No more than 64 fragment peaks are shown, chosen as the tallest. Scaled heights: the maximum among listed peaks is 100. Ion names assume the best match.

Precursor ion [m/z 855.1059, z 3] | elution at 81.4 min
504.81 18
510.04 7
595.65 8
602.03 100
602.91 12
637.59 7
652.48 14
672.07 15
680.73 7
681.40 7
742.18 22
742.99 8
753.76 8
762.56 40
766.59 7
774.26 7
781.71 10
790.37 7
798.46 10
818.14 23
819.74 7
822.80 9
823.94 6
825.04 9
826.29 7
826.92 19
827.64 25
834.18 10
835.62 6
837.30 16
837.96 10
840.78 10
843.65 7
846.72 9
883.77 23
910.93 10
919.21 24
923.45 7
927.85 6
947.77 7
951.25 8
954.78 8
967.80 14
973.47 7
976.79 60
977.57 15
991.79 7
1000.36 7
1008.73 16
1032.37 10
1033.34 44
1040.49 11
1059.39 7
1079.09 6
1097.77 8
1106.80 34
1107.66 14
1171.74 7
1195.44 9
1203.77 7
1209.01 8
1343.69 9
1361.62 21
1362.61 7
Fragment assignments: 1008.73 [y10] | 504.81 [y10(2+)] | 602.03 [y12(2+) +PP] | 652.48 [y13(2+) +T] | 762.56 [y15(2+) +YG] | 826.92 [y16(2+) +E] | 883.77 [y17(2+) +L] | 919.21 [y18(2+) +A] | 976.79 [y19(2+) +D] | 1033.34 [y20(2+) +L] | 1106.80 [y21(2+) +F] | 798.46 [b7] | 1040.49 [b9 +LE] | 1361.62 [b12 +YGT] | 846.72 [b15(2+) +PPH] | 1195.44 [b23(2+)] | 818.14 [y16-H2O(2+)] | 837.96 [b15-H2O(2+)] | 1343.69 [b12-H2O or y14-NH3] | 1362.61 [b12 iso1]
Candidate peptides: {"FGFFLDALEYGTPPHGGIALGIDR": 0.80, "FGFFLDALEYGTPPHGGIALGLDR": 0.20}
Precursor neutral mass: 2562.296 Da

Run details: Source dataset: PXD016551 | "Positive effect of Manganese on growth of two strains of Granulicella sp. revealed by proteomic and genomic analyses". The sample was prepared from Granulicella sp. The study tests how manganese, the trace element that best enhanced growth, changes the cytosolic proteome of two Acidobacteria strains (Granulicella sp. 5B5 and WH15) isolated from decaying wood. Cultures grown in PSYL5 medium with MnCl2 or without trace elements were harvested at day 4 in triplicate, and protein lanes were cut into gel slices for LC-MS/MS. Experimental condition: strain: 5B5; genome: CP046444; material: cells (cytosolic protein extract); time: day 4 of growth; medium: PSYL5 medium. The protein sample was treated with trypsin for digestion. Mass spectrometer: LTQ Orbitrap Velos. Fragmentation method: CID. The fragment scans are low resolution (about ±0.5 m/z).